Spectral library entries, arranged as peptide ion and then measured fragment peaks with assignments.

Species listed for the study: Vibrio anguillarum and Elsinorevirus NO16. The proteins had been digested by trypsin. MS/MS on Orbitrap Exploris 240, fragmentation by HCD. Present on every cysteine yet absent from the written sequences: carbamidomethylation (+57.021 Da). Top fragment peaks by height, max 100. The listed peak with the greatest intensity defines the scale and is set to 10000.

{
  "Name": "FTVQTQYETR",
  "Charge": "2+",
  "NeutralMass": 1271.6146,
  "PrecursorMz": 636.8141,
  "mz_array": [101.071,102.828,107.366,113.837,117.102,120.081,158.093,159.091,173.128,175.119,176.107,183.112,184.108,185.091,186.090,201.123,203.118,211.108,212.102,213.087,221.128,221.154,228.134,230.113,231.112,249.123,259.139,276.166,297.121,313.153,323.135,329.181,330.180,341.147,365.220,405.209,445.208,454.214,495.243,504.211,551.249,568.274,678.312,679.307,696.329,753.351,779.381,780.355,797.377,797.565,881.421,890.401,907.431,908.413,925.437,980.474,989.479,1006.492,1007.489,1024.505,1108.552,1125.551,1135.544],
  "intensity_array": [1315,535,257,308,933,7871,476,389,2491,1411,5156,462,326,314,652,962,414,479,543,433,5806,447,1494,886,6030,3906,613,3962,335,354,419,582,1443,401,255,1517,540,1342,482,283,556,2496,484,800,2805,317,349,392,10000,522,334,730,1772,3252,9316,316,501,483,613,6558,324,1531,451],
  "label": ["immonium Q","","","","","immonium F","y1-17","","int. TV-28","y1","","int. TV-18","","","","int. TV","","","int. QT-18","","a2","","int. VQ","int. QT","b2-18","b2","y2-17","y2","","","","int. TVQ","b3-18","","","y3","","y7-18^2","","","y4-17","y4","","y5-17","y5","","","y6-17","y6","","","","y7-18","y7-17","y7","","","y8-18","y8-18 isotope","y8","","y9",""]
}
Match probability: 99%

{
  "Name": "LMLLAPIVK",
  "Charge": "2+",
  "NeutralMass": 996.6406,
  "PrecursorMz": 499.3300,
  "mz_array": [101.107,102.055,102.092,110.071,117.091,123.081,123.117,129.090,129.102,129.115,130.086,133.087,136.076,147.113,166.062,169.097,169.133,183.113,183.148,186.124,187.107,197.128,199.181,201.123,211.108,211.143,215.102,215.139,217.137,223.156,229.118,234.124,242.186,243.133,245.131,246.181,251.152,257.197,260.197,267.110,272.125,275.208,280.644,282.182,283.140,301.150,302.197,310.214,326.134,327.731,329.201,335.734,337.188,339.239,357.250,371.206,378.733,380.193,382.207,388.293,393.246,395.267,400.217,401.163,405.213,433.776,434.253,442.778,456.317,467.332,468.323,482.234,485.344,489.794,493.245,507.304,511.287,527.353,542.364,560.281,564.354,608.300,610.355,626.302,639.380,640.447,657.392,670.462,721.391,737.324,738.452,739.401,753.521,754.534,756.463,768.464,785.487,867.493,884.566,885.506],
  "intensity_array": [244,981,1383,409,255,191,282,199,10000,356,2135,389,285,3354,304,239,2686,1688,1377,2352,195,351,231,1484,641,1624,285,6875,2546,202,267,234,267,6074,987,479,814,289,242,352,219,927,934,222,1339,1042,411,336,446,186,298,367,1074,1270,3999,370,475,701,410,276,423,212,341,198,253,213,657,693,1469,221,257,222,1934,356,275,744,787,867,2056,666,320,226,417,250,330,743,2717,683,517,209,374,406,1245,452,5459,237,987,792,822,2778],
  "label": ["immonium K","","","","","","","","y1-18","","y1-17","","","y1","","","","","","","","","","","","","","","a2","","","","","","b2","y2","","","","","","","","","","","","","","","","","","","","","","","","","","","","","","","","","y4","","","","","","","","","y5","","","","","","","","","","","","","","","y7","","","","","","y8",""]
}
Match probability: 90%

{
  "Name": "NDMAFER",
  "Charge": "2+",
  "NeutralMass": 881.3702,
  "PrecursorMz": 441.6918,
  "mz_array": [104.053,120.081,122.091,123.980,133.086,134.602,136.076,147.114,158.092,168.000,175.119,230.077,304.161,380.693,389.203,389.698,402.210,411.216,411.712,413.251,417.224,432.227,451.229,522.267,653.308,762.147],
  "intensity_array": [3669,5182,1876,2183,2423,2148,8196,3002,2218,2049,8772,2897,2382,3576,3605,3621,5026,10000,3378,4587,2209,2694,4750,7908,3864,2145],
  "label": ["immonium M","immonium F","","","","","","","y1-17","","y1","b2","y2","","","","","","","","","","y3","y4","y5",""]
}
Match probability: 99%